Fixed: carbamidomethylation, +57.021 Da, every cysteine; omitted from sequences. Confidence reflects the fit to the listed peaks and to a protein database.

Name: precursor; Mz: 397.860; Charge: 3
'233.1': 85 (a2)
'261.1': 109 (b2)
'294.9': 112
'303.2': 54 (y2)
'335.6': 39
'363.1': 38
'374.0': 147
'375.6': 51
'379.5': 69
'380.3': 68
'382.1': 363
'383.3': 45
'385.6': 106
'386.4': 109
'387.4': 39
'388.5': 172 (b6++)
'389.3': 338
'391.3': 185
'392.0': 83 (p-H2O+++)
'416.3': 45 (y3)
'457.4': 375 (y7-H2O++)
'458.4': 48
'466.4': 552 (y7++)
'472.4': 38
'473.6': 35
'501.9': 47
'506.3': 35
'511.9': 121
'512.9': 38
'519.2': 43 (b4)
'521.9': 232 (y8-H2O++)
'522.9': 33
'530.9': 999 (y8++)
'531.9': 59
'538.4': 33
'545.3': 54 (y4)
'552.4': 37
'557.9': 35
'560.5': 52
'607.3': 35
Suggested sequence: MEEEKELQR, 80%; else none of these, 20%
Neutral mass: 1190.558 Da

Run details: This sample is of Magallana gigas origin. Sample details: material: gill mitochondria; extract: phosphoprotein-enriched mitochondrial proteins. The proteins were cleaved with trypsin. Fragment masses are of low resolution, good to about 0.5 m/z.